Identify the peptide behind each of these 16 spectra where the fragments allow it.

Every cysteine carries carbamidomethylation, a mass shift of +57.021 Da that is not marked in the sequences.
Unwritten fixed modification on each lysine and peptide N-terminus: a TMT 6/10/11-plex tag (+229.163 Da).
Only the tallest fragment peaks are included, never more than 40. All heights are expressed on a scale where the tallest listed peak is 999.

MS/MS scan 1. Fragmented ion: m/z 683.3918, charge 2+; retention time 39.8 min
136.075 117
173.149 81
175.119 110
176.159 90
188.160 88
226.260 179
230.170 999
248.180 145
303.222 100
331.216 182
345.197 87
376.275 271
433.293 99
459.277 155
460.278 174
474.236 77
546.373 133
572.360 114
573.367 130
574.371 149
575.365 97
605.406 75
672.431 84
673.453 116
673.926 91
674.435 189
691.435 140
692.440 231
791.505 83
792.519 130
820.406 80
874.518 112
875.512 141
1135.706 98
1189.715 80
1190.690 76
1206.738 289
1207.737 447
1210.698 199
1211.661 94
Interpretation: DEQAFLGK
Conf.: 0.90
Other contenders: none in contention
Protein's organism: Homo sapiens
Ion assignments: whole tag = 230.170; b1 = 345.197; y1 = 376.275; y2 = 433.293; b2 = 474.236; y3 = 546.373; b5 = 820.406; y6-NH3 = 875.512

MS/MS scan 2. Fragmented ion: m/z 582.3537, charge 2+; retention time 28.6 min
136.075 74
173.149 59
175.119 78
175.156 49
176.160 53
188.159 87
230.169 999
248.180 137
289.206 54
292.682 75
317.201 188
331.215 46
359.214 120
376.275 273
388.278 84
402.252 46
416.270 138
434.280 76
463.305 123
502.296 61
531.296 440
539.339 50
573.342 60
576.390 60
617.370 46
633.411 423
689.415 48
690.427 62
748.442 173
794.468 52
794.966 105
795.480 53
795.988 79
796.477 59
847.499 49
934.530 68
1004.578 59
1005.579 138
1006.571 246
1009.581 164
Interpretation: SVDGISK
Conf.: 0.99
Other contenders: none in contention
Protein's organism: Homo sapiens
Ion assignments: whole tag = 230.169; a1 = 289.206; b1 = 317.201; y1 = 376.275; a2 = 388.278; b2 = 416.270; y2 = 463.305; b3 = 531.296; precursor-H2O^2+ = 573.342; y3 = 576.390; y4 = 633.411; y5 = 748.442; y6 = 847.499

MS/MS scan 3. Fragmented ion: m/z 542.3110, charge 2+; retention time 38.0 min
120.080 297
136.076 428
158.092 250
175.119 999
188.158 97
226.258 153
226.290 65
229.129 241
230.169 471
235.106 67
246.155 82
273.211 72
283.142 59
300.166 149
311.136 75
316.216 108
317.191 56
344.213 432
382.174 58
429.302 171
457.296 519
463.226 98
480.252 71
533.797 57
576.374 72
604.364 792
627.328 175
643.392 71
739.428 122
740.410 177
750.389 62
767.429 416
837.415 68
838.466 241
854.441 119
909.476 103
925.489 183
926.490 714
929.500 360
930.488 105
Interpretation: NIFYAAR
Conf.: 0.99
Other contenders: none in contention
Protein's organism: Homo sapiens
Ion assignments: F immonium = 120.080; Y immonium = 136.076; y1-NH3 = 158.092; y1 = 175.119; y2-NH3 = 229.129; whole tag = 230.169; internal YA = 235.106; y2 = 246.155; y3-NH3 = 300.166; a1 = 316.216; y3 = 317.191; b1 = 344.213; internal FYA = 382.174; a2 = 429.302; b2 = 457.296; y4-NH3 = 463.226; y4 = 480.252; precursor-NH3^2+ = 533.797; a3 = 576.374; b3 = 604.364; y5 = 627.328; a4 = 739.428; y6 = 740.410; b4 = 767.429; b5 = 838.466

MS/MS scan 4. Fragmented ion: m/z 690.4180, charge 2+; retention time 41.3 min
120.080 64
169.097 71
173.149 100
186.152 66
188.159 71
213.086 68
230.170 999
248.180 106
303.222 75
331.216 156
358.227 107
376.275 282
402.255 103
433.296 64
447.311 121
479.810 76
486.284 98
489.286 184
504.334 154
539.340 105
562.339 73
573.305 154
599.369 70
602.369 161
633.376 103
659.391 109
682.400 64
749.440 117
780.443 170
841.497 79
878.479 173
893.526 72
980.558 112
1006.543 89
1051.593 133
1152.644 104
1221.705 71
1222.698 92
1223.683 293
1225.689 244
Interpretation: QQLLEYK
Conf.: 0.90
Other contenders: none in contention
Ion assignments: whole tag = 230.170; b1 = 358.227; y1 = 376.275; b2 = 486.284; y2 = 539.340; b3 = 599.369; b5 = 841.497

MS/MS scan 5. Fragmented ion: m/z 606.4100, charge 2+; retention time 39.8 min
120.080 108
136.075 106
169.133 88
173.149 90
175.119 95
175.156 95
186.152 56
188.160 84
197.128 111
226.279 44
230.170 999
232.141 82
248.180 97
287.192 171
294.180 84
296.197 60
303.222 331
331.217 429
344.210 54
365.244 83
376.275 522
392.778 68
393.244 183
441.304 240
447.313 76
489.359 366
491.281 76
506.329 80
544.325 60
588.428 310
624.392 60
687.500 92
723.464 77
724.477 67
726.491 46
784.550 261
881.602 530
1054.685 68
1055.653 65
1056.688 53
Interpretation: TPPVVIK
Conf.: 0.99
Other contenders: none in contention
Protein's organism: Homo sapiens
Ion assignments: internal PV-CO = 169.133; internal PV = 197.128; whole tag = 230.170; internal PPV = 294.180; internal PVV = 296.197; a1 = 303.222; b1 = 331.217; y1 = 376.275; y5^2+ = 392.778; y6^2+ = 441.304; y2 = 489.359; y3 = 588.428; b4 = 624.392; y4 = 687.500; b5 = 723.464; y5 = 784.550; y6 = 881.602

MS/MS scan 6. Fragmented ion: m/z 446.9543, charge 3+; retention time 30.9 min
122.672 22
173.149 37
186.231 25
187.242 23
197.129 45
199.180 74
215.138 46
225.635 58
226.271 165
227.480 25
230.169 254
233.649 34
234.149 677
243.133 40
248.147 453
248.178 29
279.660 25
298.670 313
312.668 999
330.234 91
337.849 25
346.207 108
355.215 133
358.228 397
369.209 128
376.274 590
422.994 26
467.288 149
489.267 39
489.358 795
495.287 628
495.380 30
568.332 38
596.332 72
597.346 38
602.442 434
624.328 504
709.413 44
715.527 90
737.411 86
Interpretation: QHEIILK
Conf.: 0.99
Other contenders: none in contention
Protein's organism: Homo sapiens
Ion assignments: internal EI-CO = 215.138; whole tag = 230.169; internal EI = 243.133; b2^2+ = 248.147; b3^2+ = 312.668; a1 = 330.234; b1 = 358.228; b4^2+ = 369.209; y1 = 376.274; a2 = 467.288; y2 = 489.358; b2 = 495.287; a3 = 596.332; y3 = 602.442; b3 = 624.328; a4 = 709.413; y4 = 715.527; b4 = 737.411

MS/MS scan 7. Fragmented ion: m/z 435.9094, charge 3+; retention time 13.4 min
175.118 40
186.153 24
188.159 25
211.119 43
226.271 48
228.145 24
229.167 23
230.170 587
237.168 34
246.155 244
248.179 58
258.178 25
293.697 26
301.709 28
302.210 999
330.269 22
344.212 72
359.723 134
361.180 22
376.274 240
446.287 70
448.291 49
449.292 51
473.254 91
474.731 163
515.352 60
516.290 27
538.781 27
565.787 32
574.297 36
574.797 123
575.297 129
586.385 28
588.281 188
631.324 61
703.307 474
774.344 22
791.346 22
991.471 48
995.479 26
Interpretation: NEDDARK
Conf.: 0.99
Other contenders: none in contention
Protein's organism: Homo sapiens
Ion assignments: internal AR = 228.145; whole tag = 230.170; y2-NH3^2+ = 258.178; y3-NH3^2+ = 293.697; y3^2+ = 302.210; b1 = 344.212; y4^2+ = 359.723; y1 = 376.274; b2 = 473.254; y2-NH3 = 515.352; y3-NH3 = 586.385; b3 = 588.281; b4 = 703.307; b5 = 774.344

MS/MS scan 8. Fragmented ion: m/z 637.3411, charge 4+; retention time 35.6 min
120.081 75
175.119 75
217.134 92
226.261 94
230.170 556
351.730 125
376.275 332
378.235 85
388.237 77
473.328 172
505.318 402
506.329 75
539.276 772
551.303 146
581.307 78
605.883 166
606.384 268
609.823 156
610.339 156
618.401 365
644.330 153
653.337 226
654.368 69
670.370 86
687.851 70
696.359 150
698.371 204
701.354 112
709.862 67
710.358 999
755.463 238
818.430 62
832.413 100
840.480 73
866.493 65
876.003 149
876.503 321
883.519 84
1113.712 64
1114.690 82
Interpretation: KDEESGGGSNPFQHLEK
Conf.: 0.99
Other contenders: none in contention
Protein's organism: Homo sapiens
Ion assignments: F immonium = 120.081; whole tag = 230.170; b2^2+ = 351.730; y1 = 376.275; y4^2+ = 378.235; y2 = 505.318; b7^2+ = 581.307; b8^2+ = 609.823; y3 = 618.401; b9-H2O^2+ = 644.330; b9^2+ = 653.337; b10-H2O^2+ = 701.354; b10^2+ = 710.358; y4 = 755.463; b12^2+ = 832.413; y5-NH3 = 866.493; y5 = 883.519

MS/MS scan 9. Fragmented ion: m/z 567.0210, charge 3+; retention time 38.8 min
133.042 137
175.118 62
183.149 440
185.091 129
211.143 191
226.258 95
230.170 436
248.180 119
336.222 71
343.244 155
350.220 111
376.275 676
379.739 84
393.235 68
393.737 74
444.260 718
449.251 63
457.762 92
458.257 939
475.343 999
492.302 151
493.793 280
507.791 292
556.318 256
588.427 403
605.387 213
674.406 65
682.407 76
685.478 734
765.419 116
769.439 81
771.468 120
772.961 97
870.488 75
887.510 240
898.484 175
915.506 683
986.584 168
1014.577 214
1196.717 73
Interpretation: LRAESEVPIVK
Conf.: 0.99
Other contenders: none in contention
Ion assignments: internal PI-CO = 183.149; internal PI = 211.143; whole tag = 230.170; y4^2+ = 343.244; b4^2+ = 350.220; y1 = 376.275; b5^2+ = 393.737; b6-H2O^2+ = 449.251; b6^2+ = 458.257; y2 = 475.343; y7-NH3^2+ = 492.302; b7^2+ = 507.791; b8^2+ = 556.318; y3 = 588.427; b4-NH3 = 682.407; y4 = 685.478; b5-NH3 = 769.439; a6 = 887.510; b6-NH3 = 898.484; b6 = 915.506; a7 = 986.584; b7 = 1014.577

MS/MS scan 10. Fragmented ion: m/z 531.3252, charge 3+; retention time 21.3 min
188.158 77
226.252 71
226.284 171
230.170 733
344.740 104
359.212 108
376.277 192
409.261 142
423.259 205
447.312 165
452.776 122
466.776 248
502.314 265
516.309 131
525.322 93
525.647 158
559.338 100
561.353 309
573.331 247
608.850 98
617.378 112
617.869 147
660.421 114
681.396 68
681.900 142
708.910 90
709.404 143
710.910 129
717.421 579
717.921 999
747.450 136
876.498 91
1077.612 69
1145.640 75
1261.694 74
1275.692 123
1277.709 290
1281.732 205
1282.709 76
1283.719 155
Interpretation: EKESVNAK
Conf.: 0.99
Other contenders: none in contention
Protein's organism: Homo sapiens
Ion assignments: whole tag = 230.170; b1 = 359.212; y1 = 376.277; b3^2+ = 423.259; y2 = 447.312; b4^2+ = 466.776; b5^2+ = 516.309; precursor-H2O^3+ = 525.322; precursor-NH3^3+ = 525.647; y3 = 561.353; b6^2+ = 573.331; b7^2+ = 608.850; y7^2+ = 617.378; y4 = 660.421; y5 = 747.450; y6 = 876.498; b6 = 1145.640

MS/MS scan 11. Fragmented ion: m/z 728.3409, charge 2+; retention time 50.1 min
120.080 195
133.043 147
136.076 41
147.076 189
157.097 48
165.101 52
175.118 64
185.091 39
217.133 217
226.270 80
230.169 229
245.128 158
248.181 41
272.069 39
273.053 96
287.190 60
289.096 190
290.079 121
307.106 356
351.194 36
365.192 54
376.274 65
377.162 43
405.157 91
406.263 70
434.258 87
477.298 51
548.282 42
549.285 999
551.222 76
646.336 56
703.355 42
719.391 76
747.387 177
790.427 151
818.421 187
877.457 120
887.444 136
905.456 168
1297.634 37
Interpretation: GFDPTASPFCQ
Conf.: 0.99
Other contenders: none in contention
Protein's organism: Homo sapiens
Ion assignments: F immonium = 120.080; C(cam) immonium = 133.043; y1 = 147.076; internal SP-CO = 157.097; internal SP = 185.091; internal PF-CO = 217.133; whole tag = 230.169; internal PF = 245.128; b1 = 287.190; y2-H2O = 289.096; y2-NH3 = 290.079; y2 = 307.106; internal PFC = 405.157; a2 = 406.263; b2 = 434.258; b3 = 549.285; y4 = 551.222; b4 = 646.336; a5 = 719.391; b5 = 747.387; a6 = 790.427; b6 = 818.421; a7 = 877.457; b7-H2O = 887.444; b7 = 905.456

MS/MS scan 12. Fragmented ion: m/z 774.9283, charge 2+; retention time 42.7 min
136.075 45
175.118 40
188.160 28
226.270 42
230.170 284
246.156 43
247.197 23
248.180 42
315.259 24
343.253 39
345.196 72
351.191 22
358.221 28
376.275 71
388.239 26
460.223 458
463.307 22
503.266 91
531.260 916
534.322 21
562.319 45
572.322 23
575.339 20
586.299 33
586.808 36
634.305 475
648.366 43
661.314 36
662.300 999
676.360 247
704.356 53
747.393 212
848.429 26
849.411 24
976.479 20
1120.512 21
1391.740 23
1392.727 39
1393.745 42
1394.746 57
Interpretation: LMTAYNSYK
Conf.: 0.55
Other contenders: QPFSRARSGSAR, 0.10
Ion assignments (top candidate): Y immonium = 136.075; whole tag = 230.170; a1 = 315.259; b1 = 343.253; y1 = 376.275; b3 = 575.339

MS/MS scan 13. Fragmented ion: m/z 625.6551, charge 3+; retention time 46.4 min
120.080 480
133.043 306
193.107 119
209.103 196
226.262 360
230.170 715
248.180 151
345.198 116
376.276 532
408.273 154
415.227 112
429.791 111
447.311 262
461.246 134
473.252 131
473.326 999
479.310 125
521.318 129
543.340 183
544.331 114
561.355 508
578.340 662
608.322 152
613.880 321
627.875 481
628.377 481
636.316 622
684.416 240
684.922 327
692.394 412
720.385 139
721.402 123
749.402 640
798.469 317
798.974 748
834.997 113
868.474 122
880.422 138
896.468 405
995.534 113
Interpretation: ENYLFVCSCPK
Conf.: 0.99
Other contenders: none in contention
Protein's organism: Homo sapiens
Ion assignments: F immonium = 120.080; C(cam) immonium = 133.043; whole tag = 230.170; y1 = 376.276; b2 = 473.252; y2 = 473.326; a3 = 608.322; b3 = 636.316; y4 = 720.385; a4 = 721.402; b4 = 749.402; a5 = 868.474; y5 = 880.422; b5 = 896.468; b6 = 995.534

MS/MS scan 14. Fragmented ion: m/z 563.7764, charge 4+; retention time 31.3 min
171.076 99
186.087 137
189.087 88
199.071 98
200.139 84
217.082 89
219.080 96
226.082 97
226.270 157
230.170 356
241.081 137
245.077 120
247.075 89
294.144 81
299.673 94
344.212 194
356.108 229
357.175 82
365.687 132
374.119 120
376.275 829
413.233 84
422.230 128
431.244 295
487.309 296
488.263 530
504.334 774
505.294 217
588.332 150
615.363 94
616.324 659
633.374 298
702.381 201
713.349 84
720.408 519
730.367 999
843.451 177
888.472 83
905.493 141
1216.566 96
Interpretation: NSGQNLEEDMGQSEQK
Conf.: 0.99
Other contenders: none in contention
Protein's organism: Homo sapiens
Ion assignments: internal GQ = 186.087; internal SE-CO = 189.087; internal SE-H2O = 199.071; internal SE = 217.082; internal DM-CO = 219.080; whole tag = 230.170; internal ED = 245.077; internal DM = 247.075; b1 = 344.212; internal EED-H2O = 356.108; internal NLE = 357.175; internal EED = 374.119; y1 = 376.275; b2-H2O = 413.233; b2 = 431.244; y2-NH3 = 487.309; b3 = 488.263; y2 = 504.334; a4 = 588.332; y3-H2O = 615.363; b4 = 616.324; y3 = 633.374; y4 = 720.408; b5 = 730.367; b6 = 843.451; y6 = 905.493; b9 = 1216.566

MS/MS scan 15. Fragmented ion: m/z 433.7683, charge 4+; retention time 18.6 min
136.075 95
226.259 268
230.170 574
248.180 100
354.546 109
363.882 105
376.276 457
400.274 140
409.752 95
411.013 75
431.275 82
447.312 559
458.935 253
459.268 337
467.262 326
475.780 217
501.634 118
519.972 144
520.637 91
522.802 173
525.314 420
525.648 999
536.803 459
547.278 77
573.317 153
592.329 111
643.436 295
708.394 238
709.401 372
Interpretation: KACDRPVAK
Conf.: 0.99
Other contenders: none in contention
Protein's organism: Homo sapiens
Ion assignments: whole tag = 230.170; b5^3+ = 363.882; y1 = 376.276; y5^2+ = 400.274; b3^2+ = 409.752; y2 = 447.312; b4^2+ = 467.262; b5-NH3^2+ = 536.803; y8^2+ = 573.317; y4 = 643.436

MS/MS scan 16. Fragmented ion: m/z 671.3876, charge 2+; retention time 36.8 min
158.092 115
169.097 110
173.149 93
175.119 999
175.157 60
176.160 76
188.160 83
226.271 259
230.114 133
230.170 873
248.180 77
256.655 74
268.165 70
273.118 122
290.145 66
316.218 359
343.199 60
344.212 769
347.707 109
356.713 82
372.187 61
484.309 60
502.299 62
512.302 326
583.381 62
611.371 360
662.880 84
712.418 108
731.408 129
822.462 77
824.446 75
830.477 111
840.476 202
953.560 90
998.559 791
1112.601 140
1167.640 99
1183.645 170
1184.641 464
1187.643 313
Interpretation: NPAVTQLVDR
Conf.: 0.99
Other contenders: none in contention
Protein's organism: Homo sapiens
Ion assignments: y1-NH3 = 158.092; internal PA = 169.097; y1 = 175.119; internal TQ = 230.114; whole tag = 230.170; internal PAV = 268.165; y2-NH3 = 273.118; y2 = 290.145; a1 = 316.218; internal TQL = 343.199; b1 = 344.212; y3-NH3 = 372.187; a3 = 484.309; y4 = 502.299; b3 = 512.302; b4 = 611.371; precursor-NH3^2+ = 662.880; b5 = 712.418; y6 = 731.408; b6-H2O = 822.462; y7 = 830.477; b6 = 840.476; b7 = 953.560; y9 = 998.559

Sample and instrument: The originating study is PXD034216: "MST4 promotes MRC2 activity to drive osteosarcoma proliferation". Organism of origin: Homo sapiens. Sample conditions: strain: SaOS-2; material: osteosarcoma cells; tmt mix: MST4 overexpression and empty vector control, three replicates each. Proteolytic enzyme: trypsin. Acquired on Orbitrap Fusion with HCD.